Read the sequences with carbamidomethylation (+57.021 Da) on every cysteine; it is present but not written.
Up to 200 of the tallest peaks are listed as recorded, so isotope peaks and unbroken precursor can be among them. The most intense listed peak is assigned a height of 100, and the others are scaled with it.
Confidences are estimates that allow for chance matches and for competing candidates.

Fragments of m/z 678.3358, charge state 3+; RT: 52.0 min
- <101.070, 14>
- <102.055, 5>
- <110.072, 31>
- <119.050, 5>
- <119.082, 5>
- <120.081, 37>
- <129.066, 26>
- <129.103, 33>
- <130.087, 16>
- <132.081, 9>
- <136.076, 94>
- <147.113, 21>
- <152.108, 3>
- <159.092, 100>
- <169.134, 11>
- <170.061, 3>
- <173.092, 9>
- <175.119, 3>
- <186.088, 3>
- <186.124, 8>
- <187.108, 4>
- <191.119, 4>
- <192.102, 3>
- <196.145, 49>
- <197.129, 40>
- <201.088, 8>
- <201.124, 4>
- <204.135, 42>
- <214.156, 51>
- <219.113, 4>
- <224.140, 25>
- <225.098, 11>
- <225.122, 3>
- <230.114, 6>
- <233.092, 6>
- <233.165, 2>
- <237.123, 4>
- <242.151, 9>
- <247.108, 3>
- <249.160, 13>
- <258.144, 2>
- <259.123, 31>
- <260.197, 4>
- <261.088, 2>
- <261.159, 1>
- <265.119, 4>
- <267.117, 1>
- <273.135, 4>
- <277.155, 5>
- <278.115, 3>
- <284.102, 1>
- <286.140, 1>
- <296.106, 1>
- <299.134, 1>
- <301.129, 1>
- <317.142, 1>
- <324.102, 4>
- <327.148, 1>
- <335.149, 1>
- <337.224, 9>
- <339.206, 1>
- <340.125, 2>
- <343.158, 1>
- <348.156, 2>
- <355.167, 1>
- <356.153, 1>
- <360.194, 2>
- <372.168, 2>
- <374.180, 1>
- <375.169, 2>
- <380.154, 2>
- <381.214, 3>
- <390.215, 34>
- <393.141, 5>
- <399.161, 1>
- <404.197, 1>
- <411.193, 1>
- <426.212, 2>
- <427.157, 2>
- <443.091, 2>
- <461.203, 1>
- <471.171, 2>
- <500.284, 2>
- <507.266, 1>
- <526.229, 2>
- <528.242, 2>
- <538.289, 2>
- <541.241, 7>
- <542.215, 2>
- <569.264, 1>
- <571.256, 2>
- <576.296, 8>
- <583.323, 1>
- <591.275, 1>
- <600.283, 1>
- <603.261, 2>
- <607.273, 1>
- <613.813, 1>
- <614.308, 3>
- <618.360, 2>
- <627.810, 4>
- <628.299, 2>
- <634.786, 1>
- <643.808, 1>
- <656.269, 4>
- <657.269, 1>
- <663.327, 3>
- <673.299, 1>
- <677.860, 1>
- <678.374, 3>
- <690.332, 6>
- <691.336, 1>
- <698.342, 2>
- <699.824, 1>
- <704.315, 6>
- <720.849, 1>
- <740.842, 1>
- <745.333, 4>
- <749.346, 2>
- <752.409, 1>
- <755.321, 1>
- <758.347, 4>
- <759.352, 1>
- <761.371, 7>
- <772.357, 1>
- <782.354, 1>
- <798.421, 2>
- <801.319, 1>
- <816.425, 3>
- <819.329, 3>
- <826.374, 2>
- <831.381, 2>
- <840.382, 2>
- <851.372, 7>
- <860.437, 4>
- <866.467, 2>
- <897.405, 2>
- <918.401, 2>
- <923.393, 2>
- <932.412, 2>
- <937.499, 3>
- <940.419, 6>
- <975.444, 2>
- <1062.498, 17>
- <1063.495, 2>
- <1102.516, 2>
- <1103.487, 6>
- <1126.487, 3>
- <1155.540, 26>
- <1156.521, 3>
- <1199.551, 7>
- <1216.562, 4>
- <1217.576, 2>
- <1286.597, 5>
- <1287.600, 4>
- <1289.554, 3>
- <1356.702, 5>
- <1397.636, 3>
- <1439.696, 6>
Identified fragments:
y1 +K: 147.11
y2 +G: 204.14
y3 +W: 390.22
y4 +W: 576.30
y5 +N: 690.33
y6 +A: 761.37
y7 +V: 860.44
y9 +SD: 1062.50
y10 +H: 1199.55
y10 2+: 600.28
y11 +S: 1286.60
y11 2+: 643.81
y13 2+ +TQ: 758.35
b2 +QI: 242.15
y1-H2O: 129.10
y1-NH3: 130.09
y2-H2O: 186.12
y2-NH3: 187.11
y5-NH3: 673.30
y10-H2O 2+: 591.28
y11-H2O 2+: 634.79
y12-NH3: 1397.64
y13-H2O 2+: 749.35
y14-NH3 2+: 831.38
b2-H2O: 224.14
b2-NH3: 225.12
b3-H2O: 337.22
b4-H2O: 500.28
b7-H2O: 816.43
b10-H2O: 1155.54
b10-NH3: 1156.52
b11-H2O 2+: 627.81
b11-NH3 2+: 628.30
b12-H2O 2+: 663.33
b13-H2O: 1439.70
b13-NH3 2+: 720.85
a1: 101.07
a2: 214.16
int. AN: 186.09
int. SH: 225.10
int. TQ: 230.11
int. YT-CO: 237.12
int. YT-H2O: 247.11
int. IY-CO: 249.16
int. YT: 265.12
int. NW-CO: 273.14
int. IY: 277.16
int. DVA: 286.14
int. NW: 301.13
int. HSD: 340.13
int. ANW: 372.17
int. SHSD: 427.16
immonium H: 110.07
immonium Y: 136.08
immonium W: 159.09
y5 M+1: 691.34
y9 M+1: 1063.50
y11 M+1: 1287.60
Likeliest peptide: QIIYTQSHSDVANWWGK - very strong
PTMs: none | Molecular formula: C93H133N25O27 | Matched intensity: 61% | Cleavages seen: 12 of 16 | Protein match: NAD-dependent epimerase/dehydratase domain-containing protein (TPHV1_10084, A0A0B7GUQ1) | Measured neutral mass: 2031.986 Da | Order taken from the database: Q1-I2, I3-Y4, T5-Q6, S9-D10

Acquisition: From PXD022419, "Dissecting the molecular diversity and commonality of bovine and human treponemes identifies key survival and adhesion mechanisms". Sample conditions: material: cell pellet. The digestion used trypsin. Instrument = Q Exactive.